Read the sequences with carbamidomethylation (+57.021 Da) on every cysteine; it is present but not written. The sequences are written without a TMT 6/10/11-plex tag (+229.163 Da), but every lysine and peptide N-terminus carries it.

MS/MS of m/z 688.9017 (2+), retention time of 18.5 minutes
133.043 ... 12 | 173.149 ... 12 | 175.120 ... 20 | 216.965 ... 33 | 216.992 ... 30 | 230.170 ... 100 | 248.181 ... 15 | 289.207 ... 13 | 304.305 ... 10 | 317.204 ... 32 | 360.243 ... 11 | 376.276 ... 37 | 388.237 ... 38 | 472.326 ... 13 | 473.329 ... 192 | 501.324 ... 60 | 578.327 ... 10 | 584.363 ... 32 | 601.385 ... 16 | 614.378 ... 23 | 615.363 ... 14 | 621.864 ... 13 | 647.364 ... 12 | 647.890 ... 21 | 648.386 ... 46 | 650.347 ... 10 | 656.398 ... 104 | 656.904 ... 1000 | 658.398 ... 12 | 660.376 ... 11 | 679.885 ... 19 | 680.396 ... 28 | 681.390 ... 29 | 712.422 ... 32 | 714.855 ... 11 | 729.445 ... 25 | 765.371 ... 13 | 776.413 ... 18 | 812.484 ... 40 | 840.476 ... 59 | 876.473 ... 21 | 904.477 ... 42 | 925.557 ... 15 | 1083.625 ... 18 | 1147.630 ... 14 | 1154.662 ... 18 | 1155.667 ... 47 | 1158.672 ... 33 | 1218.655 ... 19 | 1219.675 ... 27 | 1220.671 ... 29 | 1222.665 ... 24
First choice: SALM(ox)QQPK
Probability: 99%
Formula: C54[13C]8H107N13[15N]2O17S
Precursor error: -0.8 ppm
Share of listed intensity explained: 71%
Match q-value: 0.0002
From protein: Peptidylglycine alpha-amidating monooxygenase (Pam, P14925)
Residues: 376-383
Taxon: Rattus norvegicus
Order taken from the database: none
Annotation: 230.170 = whole tag; 289.207 = a1+; 317.204 = b1+; 360.243 = a2+; 376.276 = y1+; 388.237 = b2+; 473.329 = y2+; 501.324 = b3+; 584.363 = y3-NH3+; 601.385 = y3+; 656.904 = parent-CH4SO++; 680.396 = parent-NH3++; 712.422 = y4-NH3+; 729.445 = y4+; 776.413 = b5+; 812.484 = y5-CH4SO+; 840.476 = b6-CH4SO+; 876.473 = y5+; 904.477 = b6+

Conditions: The sample analysed here came from Rattus norvegicus. Conditions of this sample: material: adenohypophysis; multiplexed conditions: negative control and GnRH (gonadorelin) treated. The protein sample was treated with trypsin for digestion. Acquisition: HCD on Q Exactive HF.